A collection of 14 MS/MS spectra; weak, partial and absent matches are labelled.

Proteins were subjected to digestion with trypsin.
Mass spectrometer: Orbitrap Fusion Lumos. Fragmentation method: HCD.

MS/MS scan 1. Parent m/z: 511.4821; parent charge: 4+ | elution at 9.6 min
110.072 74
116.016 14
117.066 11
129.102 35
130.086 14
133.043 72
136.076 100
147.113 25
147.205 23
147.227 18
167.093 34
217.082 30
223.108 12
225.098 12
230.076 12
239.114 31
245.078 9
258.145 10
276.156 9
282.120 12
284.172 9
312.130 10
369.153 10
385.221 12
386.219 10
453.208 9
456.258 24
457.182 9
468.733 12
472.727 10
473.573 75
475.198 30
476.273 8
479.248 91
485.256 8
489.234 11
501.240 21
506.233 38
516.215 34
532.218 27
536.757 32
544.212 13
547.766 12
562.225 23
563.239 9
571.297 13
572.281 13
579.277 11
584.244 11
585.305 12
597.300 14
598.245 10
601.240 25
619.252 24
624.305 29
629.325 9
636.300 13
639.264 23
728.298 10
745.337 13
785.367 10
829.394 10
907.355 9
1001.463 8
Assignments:
m/z 147.113: y_1
m/z 276.156: y_2
m/z 476.273: y_4
m/z 547.766: y_9++
m/z 597.300: y_10++
m/z 225.098: b_2
m/z 312.130: b_3
m/z 475.198: b_4
m/z 562.225: b_5
m/z 129.102: y_1-H2O
m/z 130.086: y_1-NH3
m/z 258.145: y_2-H2O
m/z 457.182: b_4-H2O
m/z 544.212: b_5-H2O
m/z 110.072: imm. H
m/z 133.043: imm. C(cam)
m/z 136.076: imm. Y
Suggested sequence: HSSYSC(+57.02)QVTH(+57.02)EGHTVEK
Confidence in the match: 25%
Other candidates: HSSYSC(+57.02)QVTHEGH(+57.02)TVEK [25%]; HSSYSC(+57.02)QVTHE(+57.02)GHTVEK [15%]
Localization is not certain.
Precursor neutral mass: 2041.899 Da

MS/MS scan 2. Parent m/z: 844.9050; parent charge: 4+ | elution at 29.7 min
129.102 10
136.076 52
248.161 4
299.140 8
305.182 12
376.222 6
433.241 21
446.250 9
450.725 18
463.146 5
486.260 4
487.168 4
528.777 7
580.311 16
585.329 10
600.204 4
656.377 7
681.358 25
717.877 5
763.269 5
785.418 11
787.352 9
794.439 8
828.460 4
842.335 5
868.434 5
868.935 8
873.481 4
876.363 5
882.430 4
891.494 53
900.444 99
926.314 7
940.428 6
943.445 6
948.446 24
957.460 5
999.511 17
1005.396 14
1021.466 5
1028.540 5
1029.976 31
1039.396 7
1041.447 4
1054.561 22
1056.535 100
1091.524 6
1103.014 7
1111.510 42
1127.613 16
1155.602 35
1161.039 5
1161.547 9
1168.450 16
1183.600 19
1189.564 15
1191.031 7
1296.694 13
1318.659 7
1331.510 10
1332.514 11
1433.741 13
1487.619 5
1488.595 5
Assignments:
m/z 248.161: y_2
m/z 305.182: y_3
m/z 656.377: b_6
m/z 785.418: b_7
m/z 900.444: b_8
m/z 450.725: b_8++
m/z 129.102: y_1-H2O
m/z 882.430: b_8-H2O
m/z 487.168: internal YYC(+57.02)
m/z 136.076: imm. Y
Suggested sequence: ISRVEAEDLGIYYC(+57.02)WQNTHFPQTFGGGTK selected as M+2
Confidence in the match: 60%
Precursor neutral mass: 3375.591 Da (M+2 peak)

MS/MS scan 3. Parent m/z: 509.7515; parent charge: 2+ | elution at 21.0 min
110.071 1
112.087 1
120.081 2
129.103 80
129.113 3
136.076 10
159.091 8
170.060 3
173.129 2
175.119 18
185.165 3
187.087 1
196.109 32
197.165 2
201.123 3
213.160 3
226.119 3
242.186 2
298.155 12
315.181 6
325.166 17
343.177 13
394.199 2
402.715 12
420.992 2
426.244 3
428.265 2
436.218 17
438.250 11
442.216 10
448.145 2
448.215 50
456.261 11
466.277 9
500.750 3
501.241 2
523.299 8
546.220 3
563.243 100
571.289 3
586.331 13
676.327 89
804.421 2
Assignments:
m/z 175.119: y_1
m/z 448.215: y_4
m/z 563.243: y_5
m/z 676.327: y_6
m/z 804.421: y_7
m/z 402.715: y_7++
m/z 343.177: b_2
m/z 456.261: b_3
m/z 571.289: b_4
m/z 546.220: y_5-NH3
m/z 394.199: y_7-NH3++
m/z 325.166: b_2-H2O
m/z 438.250: b_3-H2O
m/z 187.087: a_1
m/z 315.181: a_2
m/z 428.265: a_3
m/z 500.750: prec-H2O++
m/z 501.241: prec-NH3++
m/z 242.186: internal KI
m/z 112.087: imm. R-NH3
m/z 129.113: imm. R
m/z 159.091: imm. W
Suggested sequence: (+27.99)-WKIDGSER
Confidence in the match: 90%
Mods: formylation on the N-terminus
Precursor mass error: +0.5 ppm
Matched intensity: 62%
Bond coverage: 5 of 7
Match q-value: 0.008
Precursor neutral mass: 1017.488 Da
Residues whose order the peaks leave open: G5-E7

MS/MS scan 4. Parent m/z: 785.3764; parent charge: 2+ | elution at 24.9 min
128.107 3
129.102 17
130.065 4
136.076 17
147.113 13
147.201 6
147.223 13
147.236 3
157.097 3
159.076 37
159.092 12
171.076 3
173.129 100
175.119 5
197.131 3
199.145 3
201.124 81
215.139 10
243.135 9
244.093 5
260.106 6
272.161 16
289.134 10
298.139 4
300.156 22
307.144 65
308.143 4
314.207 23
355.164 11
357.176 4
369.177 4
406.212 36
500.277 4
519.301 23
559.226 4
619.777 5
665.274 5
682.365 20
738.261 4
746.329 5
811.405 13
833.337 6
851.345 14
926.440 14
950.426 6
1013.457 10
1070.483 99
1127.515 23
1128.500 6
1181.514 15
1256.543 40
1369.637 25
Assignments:
m/z 147.113: y_1
m/z 307.144: y_2
m/z 406.212: y_3
m/z 519.301: y_4
m/z 682.365: y_5
m/z 811.405: y_6
m/z 926.440: y_7
m/z 1013.457: y_8
m/z 1070.483: y_9
m/z 1256.543: y_10
m/z 1369.637: y_11
m/z 201.124: b_2
m/z 314.207: b_3
m/z 500.277: b_4
m/z 129.102: y_1-H2O
m/z 289.134: y_2-H2O
m/z 619.777: y_10-H2O++
m/z 173.129: a_2
m/z 244.093: internal E(+57.02)G
m/z 260.106: internal VC(+57.02)
m/z 272.161: internal LE(+57.02)-CO
m/z 300.156: internal LE(+57.02)
m/z 357.176: internal LE(+57.02)G
m/z 136.076: imm. Y
Suggested sequence: SILE(+57.02)GSDEYLVC(+57.02)K
Confidence in the match: 75%
Precursor neutral mass: 1568.738 Da

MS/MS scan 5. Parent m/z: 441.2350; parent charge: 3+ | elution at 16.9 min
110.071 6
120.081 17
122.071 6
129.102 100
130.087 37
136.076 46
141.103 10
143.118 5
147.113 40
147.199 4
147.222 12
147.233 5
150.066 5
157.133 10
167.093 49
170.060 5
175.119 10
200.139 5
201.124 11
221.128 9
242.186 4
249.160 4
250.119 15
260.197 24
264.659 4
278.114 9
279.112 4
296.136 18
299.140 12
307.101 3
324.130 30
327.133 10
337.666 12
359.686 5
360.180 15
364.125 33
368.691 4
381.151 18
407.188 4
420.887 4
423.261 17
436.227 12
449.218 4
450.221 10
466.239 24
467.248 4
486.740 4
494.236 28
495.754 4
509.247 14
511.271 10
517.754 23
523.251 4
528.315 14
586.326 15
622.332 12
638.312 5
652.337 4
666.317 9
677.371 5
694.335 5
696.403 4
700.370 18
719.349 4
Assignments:
m/z 147.113: y_1
m/z 260.197: y_2
m/z 423.261: y_3
m/z 586.326: y_4
m/z 700.370: y_5
m/z 324.130: b_2
m/z 381.151: b_3
m/z 494.236: b_4
m/z 622.332: b_5
m/z 368.691: b_6++
m/z 450.221: b_7++
m/z 129.102: y_1-H2O
m/z 130.087: y_1-NH3
m/z 242.186: y_2-H2O
m/z 719.349: b_6-NH3
m/z 359.686: b_6-H2O++
m/z 360.180: b_6-NH3++
m/z 167.093: a_1
m/z 296.136: a_2
m/z 466.239: a_4
m/z 250.119: internal NY-CO
m/z 278.114: internal NY
m/z 299.140: internal YY-CO
m/z 327.133: internal YY
m/z 110.071: imm. H
m/z 136.076: imm. Y
Suggested sequence: (+57.02)-HEGLKNYYLK
Confidence in the match: 35%
Other candidates: H(+57.02)EGLKNYYLK [20%]; HE(+57.02)GLKNYYLK [20%]
Localization is not certain.
Precursor neutral mass: 1320.683 Da

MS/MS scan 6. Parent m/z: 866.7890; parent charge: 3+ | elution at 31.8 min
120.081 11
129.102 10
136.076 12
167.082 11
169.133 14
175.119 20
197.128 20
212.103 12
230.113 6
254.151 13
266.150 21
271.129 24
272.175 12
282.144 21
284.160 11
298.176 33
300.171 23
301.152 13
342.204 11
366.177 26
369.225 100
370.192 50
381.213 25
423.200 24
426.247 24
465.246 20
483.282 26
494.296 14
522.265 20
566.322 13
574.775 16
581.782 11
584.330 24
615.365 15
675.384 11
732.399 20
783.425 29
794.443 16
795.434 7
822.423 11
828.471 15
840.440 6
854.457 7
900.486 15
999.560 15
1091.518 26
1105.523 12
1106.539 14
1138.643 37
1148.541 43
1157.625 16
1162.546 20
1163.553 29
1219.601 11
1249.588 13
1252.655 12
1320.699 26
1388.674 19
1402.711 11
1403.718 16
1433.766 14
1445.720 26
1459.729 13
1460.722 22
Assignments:
m/z 175.119: y_1
m/z 272.175: y_2
m/z 369.225: y_3
m/z 615.365: y_5
m/z 828.471: y_7
m/z 1138.643: y_10
m/z 1252.655: y_11
m/z 423.200: b_3
m/z 212.103: b_3++
m/z 522.265: b_4
m/z 732.399: b_6
m/z 900.486: b_8
m/z 999.560: b_9
m/z 1460.722: b_13
m/z 120.081: imm. F
Suggested sequence: DLH(+57.02)VPIPAVAEM(+15.99)NPNVNVFVPPR
Confidence in the match: 35%
Other candidates: D(+57.02)LHVPIPAVAEM(+15.99)NPNVNVFVPPR [25%]; (+57.02)-DLHVPIPAVAEM(+15.99)NPNVNVFVPPR [10%]
Localization is not certain.
Precursor neutral mass: 2597.345 Da

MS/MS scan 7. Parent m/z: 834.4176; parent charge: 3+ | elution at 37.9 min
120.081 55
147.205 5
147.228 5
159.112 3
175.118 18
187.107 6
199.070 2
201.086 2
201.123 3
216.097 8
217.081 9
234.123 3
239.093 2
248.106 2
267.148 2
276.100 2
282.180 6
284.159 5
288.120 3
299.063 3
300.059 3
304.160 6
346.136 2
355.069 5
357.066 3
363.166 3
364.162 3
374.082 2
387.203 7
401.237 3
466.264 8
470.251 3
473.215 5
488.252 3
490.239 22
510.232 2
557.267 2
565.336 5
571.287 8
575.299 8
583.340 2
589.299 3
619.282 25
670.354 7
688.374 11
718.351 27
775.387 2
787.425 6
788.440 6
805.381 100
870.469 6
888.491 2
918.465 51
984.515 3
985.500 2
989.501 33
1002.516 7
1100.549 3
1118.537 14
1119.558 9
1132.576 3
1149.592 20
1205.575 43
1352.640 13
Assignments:
m/z 175.118: y_1
m/z 304.160: y_2
m/z 490.239: y_3
m/z 619.282: y_4
m/z 718.351: y_5
m/z 805.381: y_6
m/z 918.465: y_7
m/z 989.501: y_8
m/z 1118.537: y_9
m/z 1205.575: y_10
m/z 1352.640: y_11
m/z 187.107: b_2
m/z 401.237: b_4
m/z 888.491: b_8
m/z 1002.516: b_9
m/z 1149.592: b_10
m/z 473.215: y_3-NH3
m/z 282.180: b_3-H2O
m/z 670.354: b_6-H2O
m/z 870.469: b_8-H2O
m/z 984.515: b_9-H2O
m/z 985.500: b_9-NH3
m/z 159.112: a_2
m/z 199.070: internal SE-H2O
m/z 201.086: internal EA
m/z 201.123: internal SL
m/z 216.097: internal TN
m/z 217.081: internal SE
m/z 248.106: internal TC(+71.04)-CO
m/z 276.100: internal TC(+71.04)
m/z 288.120: internal SEA
m/z 363.166: internal TNF
m/z 387.203: internal C(+71.04)LV
m/z 488.252: internal TC(+71.04)LV
m/z 510.232: internal TNFF
m/z 120.081: imm. F
Suggested sequence: VSLTC(+71.04)LVTNFFSEAISVEWER
Confidence in the match: 75%
Precursor neutral mass: 2500.231 Da

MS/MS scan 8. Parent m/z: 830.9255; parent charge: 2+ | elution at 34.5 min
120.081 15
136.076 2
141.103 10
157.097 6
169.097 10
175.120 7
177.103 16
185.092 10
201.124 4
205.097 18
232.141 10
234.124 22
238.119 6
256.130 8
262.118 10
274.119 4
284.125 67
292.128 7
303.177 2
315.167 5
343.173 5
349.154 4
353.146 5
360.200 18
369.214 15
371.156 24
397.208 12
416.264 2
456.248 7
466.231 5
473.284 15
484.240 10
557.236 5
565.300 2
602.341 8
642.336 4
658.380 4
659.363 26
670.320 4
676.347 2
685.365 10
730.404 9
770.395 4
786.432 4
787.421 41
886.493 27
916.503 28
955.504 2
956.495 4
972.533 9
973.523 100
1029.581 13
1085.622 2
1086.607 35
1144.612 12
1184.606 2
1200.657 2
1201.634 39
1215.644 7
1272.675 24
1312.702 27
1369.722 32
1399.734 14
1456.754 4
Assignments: -
Suggested sequence: not identified
Precursor neutral mass: 1659.836 Da

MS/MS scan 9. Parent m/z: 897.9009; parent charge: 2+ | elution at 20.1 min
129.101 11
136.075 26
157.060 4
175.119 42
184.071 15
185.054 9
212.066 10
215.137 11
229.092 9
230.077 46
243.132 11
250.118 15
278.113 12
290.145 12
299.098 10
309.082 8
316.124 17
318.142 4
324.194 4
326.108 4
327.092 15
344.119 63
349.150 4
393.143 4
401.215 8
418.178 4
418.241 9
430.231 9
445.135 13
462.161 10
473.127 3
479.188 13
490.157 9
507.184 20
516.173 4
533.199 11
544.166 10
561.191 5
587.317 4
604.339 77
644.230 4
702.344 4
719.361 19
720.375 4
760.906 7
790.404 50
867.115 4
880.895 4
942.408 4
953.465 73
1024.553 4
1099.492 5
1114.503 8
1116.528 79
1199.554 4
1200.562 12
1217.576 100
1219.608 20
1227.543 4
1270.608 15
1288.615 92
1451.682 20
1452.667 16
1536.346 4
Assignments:
m/z 175.119: y_1
m/z 290.145: y_2
m/z 418.241: y_3
m/z 604.339: y_5
m/z 719.361: y_6
m/z 790.404: y_7
m/z 953.465: y_8
m/z 1116.528: y_9
m/z 1217.576: y_10
m/z 1288.615: y_11
m/z 1451.682: y_12
m/z 230.077: b_2
m/z 344.119: b_3
m/z 507.184: b_4
m/z 401.215: y_3-NH3
m/z 587.317: y_5-NH3
m/z 702.344: y_6-NH3
m/z 1270.608: y_11-H2O
m/z 212.066: b_2-H2O
m/z 326.108: b_3-H2O
m/z 327.092: b_3-NH3
m/z 490.157: b_4-NH3
m/z 561.191: b_5-NH3
m/z 316.124: a_3
m/z 479.188: a_4
m/z 229.092: internal NN
m/z 250.118: internal NY-CO
m/z 278.113: internal NY
m/z 349.150: internal NYA
m/z 430.231: internal DSVK
m/z 136.075: imm. Y
Suggested sequence: (+27.99)-SNNYATYYADSVKDR
Confidence in the match: 60%
Other candidates: S(+27.99)NNYATYYADSVKDR [20%]
Localization is not certain.
Precursor neutral mass: 1793.787 Da

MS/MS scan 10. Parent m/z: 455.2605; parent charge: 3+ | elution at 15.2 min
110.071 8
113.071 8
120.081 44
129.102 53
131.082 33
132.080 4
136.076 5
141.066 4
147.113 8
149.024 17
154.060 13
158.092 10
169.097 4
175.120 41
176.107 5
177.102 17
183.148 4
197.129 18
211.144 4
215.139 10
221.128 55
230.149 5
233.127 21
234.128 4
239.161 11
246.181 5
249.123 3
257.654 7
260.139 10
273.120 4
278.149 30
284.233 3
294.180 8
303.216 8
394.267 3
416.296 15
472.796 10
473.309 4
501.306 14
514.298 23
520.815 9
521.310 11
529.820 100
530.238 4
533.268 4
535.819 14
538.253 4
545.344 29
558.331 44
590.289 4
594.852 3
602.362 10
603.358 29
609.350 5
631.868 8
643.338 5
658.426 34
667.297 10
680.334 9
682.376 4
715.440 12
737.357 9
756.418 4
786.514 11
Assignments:
m/z 175.120: y_1
m/z 303.216: y_2
m/z 416.296: y_3
m/z 545.344: y_4
m/z 658.426: y_5
m/z 472.796: y_7++
m/z 501.306: y_8++
m/z 529.820: y_9++
m/z 558.331: y_10++
m/z 631.868: y_11++
m/z 249.123: b_2
m/z 158.092: y_1-NH3
m/z 520.815: y_9-H2O++
m/z 521.310: y_9-NH3++
m/z 221.128: a_2
m/z 278.149: a_3
m/z 273.120: internal GGGT
m/z 120.081: imm. F
Suggested sequence: TFGGGTK(+57.02)LEIKR
Confidence in the match: 45%
Other candidates: (+57.02)-TFGGGTKLEIKR [10%]
Localization is not certain.
Precursor neutral mass: 1362.760 Da

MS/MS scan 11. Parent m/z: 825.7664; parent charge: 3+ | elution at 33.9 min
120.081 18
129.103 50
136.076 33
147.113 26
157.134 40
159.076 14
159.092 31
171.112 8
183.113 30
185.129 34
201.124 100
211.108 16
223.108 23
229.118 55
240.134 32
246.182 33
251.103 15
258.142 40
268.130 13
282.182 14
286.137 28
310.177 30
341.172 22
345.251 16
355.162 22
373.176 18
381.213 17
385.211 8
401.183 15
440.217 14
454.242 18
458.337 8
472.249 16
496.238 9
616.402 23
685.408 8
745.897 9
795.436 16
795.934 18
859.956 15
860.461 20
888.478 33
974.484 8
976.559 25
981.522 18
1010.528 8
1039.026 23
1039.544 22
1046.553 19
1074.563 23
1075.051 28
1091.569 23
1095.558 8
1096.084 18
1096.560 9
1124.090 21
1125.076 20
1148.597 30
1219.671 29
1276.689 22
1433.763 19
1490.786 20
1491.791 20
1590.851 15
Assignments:
m/z 147.113: y_1
m/z 246.182: y_2
m/z 345.251: y_3
m/z 458.337: y_4
m/z 616.402: y_6
m/z 976.559: y_9
m/z 1148.597: y_10
m/z 1276.689: y_11
m/z 1490.786: y_13
m/z 745.897: y_13++
m/z 795.436: y_14++
m/z 888.478: y_15++
m/z 981.522: y_17++
m/z 1039.026: y_18++
m/z 1074.563: y_19++
m/z 1124.090: y_20++
m/z 229.118: b_2
m/z 129.103: y_1-H2O
m/z 211.108: b_2-H2O
m/z 310.177: b_3-H2O
m/z 381.213: b_4-H2O
m/z 496.238: b_5-H2O
m/z 201.124: a_2
m/z 159.076: internal GT
m/z 171.112: internal VA
m/z 385.211: internal VVAD
m/z 401.183: internal WVD
m/z 159.092: imm. W
m/z 795.934: y_14++ isotope
m/z 1491.791: y_13 isotope
Suggested sequence: EVVADSVWVDVKD(+57.02)SC(+57.02)IGTLVVK
Confidence in the match: 40%
Other candidates: EVVADSVWVD(+57.02)VKDSC(+57.02)IGTLVVK [25%]; EVVADSVWVDVK(+57.02)DSC(+57.02)IGTLVVK [10%]
Localization is not certain.
Precursor neutral mass: 2474.277 Da

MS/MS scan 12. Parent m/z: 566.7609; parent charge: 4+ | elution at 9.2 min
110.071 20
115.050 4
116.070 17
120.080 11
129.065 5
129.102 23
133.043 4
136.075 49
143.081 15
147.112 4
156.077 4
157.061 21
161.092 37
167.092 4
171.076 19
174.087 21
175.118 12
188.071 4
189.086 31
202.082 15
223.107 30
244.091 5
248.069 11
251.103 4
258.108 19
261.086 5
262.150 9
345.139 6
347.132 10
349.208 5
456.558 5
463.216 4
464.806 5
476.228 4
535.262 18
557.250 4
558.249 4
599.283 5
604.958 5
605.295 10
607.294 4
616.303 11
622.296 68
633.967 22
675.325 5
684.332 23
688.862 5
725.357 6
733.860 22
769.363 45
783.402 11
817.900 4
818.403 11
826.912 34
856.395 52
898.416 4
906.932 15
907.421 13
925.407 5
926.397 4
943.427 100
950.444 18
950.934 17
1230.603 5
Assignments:
m/z 147.112: y_1
m/z 349.208: y_3
m/z 1230.603: y_10
m/z 684.332: y_11++
m/z 456.558: y_11+++
m/z 733.860: y_12++
m/z 783.402: y_13++
m/z 826.912: y_14++
m/z 906.932: y_15++
m/z 604.958: y_15+++
m/z 950.444: y_16++
m/z 633.967: y_16+++
m/z 202.082: b_2
m/z 129.102: y_1-H2O
m/z 116.070: y_2-NH3++
m/z 607.294: y_10-NH3++
m/z 675.325: y_11-H2O++
m/z 725.357: y_12-NH3++
m/z 817.900: y_14-H2O++
m/z 818.403: y_14-NH3++
m/z 898.416: y_15-NH3++
m/z 347.132: b_3-H2O
m/z 174.087: a_2
m/z 110.071: imm. H
m/z 133.043: imm. C(cam)
m/z 136.075: imm. Y
m/z 605.295: y_15+++ isotope
Suggested sequence: NSYSC(+57.02)SVVHEGLH(+57.02)NHHTTK
Confidence in the match: 20%
Other candidates: NSYSC(+57.02)SVVHEGLHNH(+57.02)HTTK [20%]; NSYSC(+57.02)SVVHEGLHNHH(+57.02)TTK [20%]; NSYSC(+57.02)SVVHE(+57.02)GLHNHHTTK [10%]
Localization is not certain.
Precursor neutral mass: 2263.014 Da

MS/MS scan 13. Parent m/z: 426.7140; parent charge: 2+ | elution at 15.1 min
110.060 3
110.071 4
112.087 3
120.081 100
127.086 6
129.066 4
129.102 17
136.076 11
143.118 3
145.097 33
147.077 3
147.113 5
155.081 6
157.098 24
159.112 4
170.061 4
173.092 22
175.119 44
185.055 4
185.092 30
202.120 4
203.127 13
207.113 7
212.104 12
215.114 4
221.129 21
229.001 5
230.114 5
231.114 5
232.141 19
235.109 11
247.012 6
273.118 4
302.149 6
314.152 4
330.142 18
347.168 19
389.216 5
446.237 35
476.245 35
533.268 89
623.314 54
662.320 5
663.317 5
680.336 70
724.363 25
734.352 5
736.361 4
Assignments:
m/z 175.119: y_1
m/z 347.168: y_2
m/z 446.237: y_3
m/z 533.268: y_4
m/z 680.336: y_5
m/z 173.092: b_2
m/z 330.142: y_2-NH3
m/z 662.320: y_5-H2O
m/z 663.317: y_5-NH3
m/z 155.081: b_2-H2O
m/z 302.149: b_3-H2O
m/z 145.097: a_2
m/z 207.113: internal FS-CO
m/z 235.109: internal FS
m/z 112.087: imm. R-NH3
m/z 120.081: imm. F
Suggested sequence: ATFSVD(+57.02)R
Confidence in the match: 60%
Precursor neutral mass: 851.413 Da

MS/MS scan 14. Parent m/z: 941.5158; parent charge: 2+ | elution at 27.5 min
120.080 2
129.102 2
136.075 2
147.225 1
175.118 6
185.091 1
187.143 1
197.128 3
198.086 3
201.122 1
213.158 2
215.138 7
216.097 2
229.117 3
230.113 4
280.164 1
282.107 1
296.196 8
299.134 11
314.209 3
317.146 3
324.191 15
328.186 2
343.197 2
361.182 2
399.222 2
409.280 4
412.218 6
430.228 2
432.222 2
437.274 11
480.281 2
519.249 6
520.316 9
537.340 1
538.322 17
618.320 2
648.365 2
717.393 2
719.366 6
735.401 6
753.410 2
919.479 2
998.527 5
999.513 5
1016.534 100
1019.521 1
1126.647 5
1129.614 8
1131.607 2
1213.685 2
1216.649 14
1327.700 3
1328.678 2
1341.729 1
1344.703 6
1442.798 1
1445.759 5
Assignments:
m/z 430.228: y_4
m/z 1129.614: y_11
m/z 1216.649: y_12
m/z 1344.703: y_13
m/z 1445.759: y_14
m/z 324.191: b_3
m/z 437.274: b_4
m/z 538.322: b_5
m/z 753.410: b_7
m/z 129.102: y_1-H2O
m/z 412.218: y_4-H2O
m/z 1327.700: y_13-NH3
m/z 520.316: b_5-H2O
m/z 648.365: b_6-H2O
m/z 735.401: b_7-H2O
m/z 197.128: a_2
m/z 296.196: a_3
m/z 409.280: a_4
m/z 299.134: internal TQS-H2O
m/z 314.209: internal VLT
m/z 317.146: internal TQS
m/z 343.197: internal LTQ
m/z 120.080: imm. F
Suggested sequence: Q(-17.03)IVLTQSPAILSAFPGEK
Confidence in the match: 35%
Precursor neutral mass: 1881.017 Da